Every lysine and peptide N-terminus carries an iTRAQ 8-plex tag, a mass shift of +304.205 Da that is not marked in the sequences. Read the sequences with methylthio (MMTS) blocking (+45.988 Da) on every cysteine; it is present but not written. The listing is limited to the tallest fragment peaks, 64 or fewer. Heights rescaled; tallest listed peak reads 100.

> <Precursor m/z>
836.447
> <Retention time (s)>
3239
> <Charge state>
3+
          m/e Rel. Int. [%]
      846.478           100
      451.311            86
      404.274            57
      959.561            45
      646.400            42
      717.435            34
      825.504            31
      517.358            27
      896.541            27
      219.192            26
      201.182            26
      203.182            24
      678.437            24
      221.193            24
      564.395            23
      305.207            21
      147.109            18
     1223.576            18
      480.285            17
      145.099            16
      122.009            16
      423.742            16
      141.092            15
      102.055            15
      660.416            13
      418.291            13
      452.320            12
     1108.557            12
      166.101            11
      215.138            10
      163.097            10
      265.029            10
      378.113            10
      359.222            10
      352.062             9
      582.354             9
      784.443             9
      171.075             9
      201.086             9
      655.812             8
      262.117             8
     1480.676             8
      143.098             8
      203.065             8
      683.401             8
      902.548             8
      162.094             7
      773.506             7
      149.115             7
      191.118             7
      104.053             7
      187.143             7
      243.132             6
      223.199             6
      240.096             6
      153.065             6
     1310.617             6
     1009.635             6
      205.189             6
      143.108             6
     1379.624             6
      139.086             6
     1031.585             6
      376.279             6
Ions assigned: 451.311 is y1 +K, 564.395 is y2 +I, 678.437 is y3 +N, 825.504 is y4 +F, 896.541 is y5 +A, 404.274 is b1 +V, 517.358 is b2 +L, 646.400 is b3 +E, 717.435 is b4 +A, 846.478 is b5 +E, 959.561 is b6 +L, 1108.557 is b7 +C, 1223.576 is b8 +D, 1310.617 is b9 +S, 1379.624 is b10-H2O, 1480.676 is b11-H2O, 376.279 is a1, 187.143 is internal TL-CO, 201.086 is internal EA, 203.065 is internal DS, 215.138 is internal TL, 243.132 is internal LE, 262.117 is internal FN, 265.029 is internal CD, 352.062 is internal CDS, 378.113 is internal LCD, 102.055 is Imm-E, 305.207 is tag ion
Candidate peptides: {"VLEAELCDSSTLAFNIK": "99%"}
Modifications: only the fixed ones
Molecular formula: C96[13C]14H183N25[15N]2O34S2
Theoretical neutral mass: 2506.3273 Da
Matched intensity: 62%
Bonds covered: 14 of 16
Order not fixed by the main ion series: S10-L12

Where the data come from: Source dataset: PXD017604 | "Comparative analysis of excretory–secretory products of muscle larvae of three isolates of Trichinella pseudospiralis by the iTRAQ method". The sample was taken from Trichinella pseudospiralis. Excretory-secretory products of muscle larvae from three geographic isolates of Trichinella pseudospiralis (Russia, USA, Australia) were compared by iTRAQ-based quantitative proteomics. Each isolate was labelled with two iTRAQ channels, and all six were pooled, so every run holds all isolates. Experimental condition: material: excretory-secretory products of muscle larvae; time: muscle larva stage; isolates mixed: USA, Australia, Russia (2 channels each). Digestion protease: trypsin. Tandem mass spectra were obtained on Q Exactive.